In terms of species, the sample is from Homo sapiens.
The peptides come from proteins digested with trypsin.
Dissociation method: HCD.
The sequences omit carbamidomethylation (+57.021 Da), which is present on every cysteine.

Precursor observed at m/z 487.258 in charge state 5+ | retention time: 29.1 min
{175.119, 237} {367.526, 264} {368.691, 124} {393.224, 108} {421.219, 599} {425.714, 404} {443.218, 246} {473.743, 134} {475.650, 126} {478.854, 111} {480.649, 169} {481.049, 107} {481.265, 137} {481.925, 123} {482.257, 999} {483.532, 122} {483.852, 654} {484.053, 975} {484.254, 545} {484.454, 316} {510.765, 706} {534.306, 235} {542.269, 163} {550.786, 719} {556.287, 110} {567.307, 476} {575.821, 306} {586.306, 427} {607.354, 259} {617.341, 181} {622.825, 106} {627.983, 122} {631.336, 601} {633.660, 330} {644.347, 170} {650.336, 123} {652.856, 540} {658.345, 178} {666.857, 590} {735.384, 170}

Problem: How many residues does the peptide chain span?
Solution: The peptide is 19 residues long.

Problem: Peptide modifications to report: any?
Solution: Modifications to report: none.

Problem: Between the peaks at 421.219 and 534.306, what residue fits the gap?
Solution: The gap is 113.087, which matches leucine or isoleucine (L/I), residue mass 113.084.

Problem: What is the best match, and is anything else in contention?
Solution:
#1 RTYLSQRDLQAHINHRHMR, probability 99%

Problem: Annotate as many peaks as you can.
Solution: 482.257 [y7²⁺]; 484.053 [p-NH3⁵⁺ M+1]; 550.786 [y8²⁺]; 510.765 [b8²⁺]; 483.852 [p-NH3⁵⁺]; 631.336 [b10²⁺]; 421.219 [b3]; 666.857 [b11²⁺]; 484.254 [p-NH3⁵⁺ M+2]; 567.307 [b9²⁺]; 586.306 [y9²⁺]; 425.714 [y6²⁺]; 633.660 [y15³⁺]; 484.454 [p-NH3⁵⁺ M+3]; 367.526 [y8³⁺]; 443.218 [y3]; 175.119 [y1]; 534.306 [b4]; 658.345 [b11-NH3²⁺]; 735.384 [b12²⁺]; 542.269 [y8-NH3²⁺]; 473.743 [y7-NH3²⁺]; 368.691 [y5²⁺]; 650.336 [y10²⁺]; 393.224 [a3]; 622.825 [b10-NH3²⁺]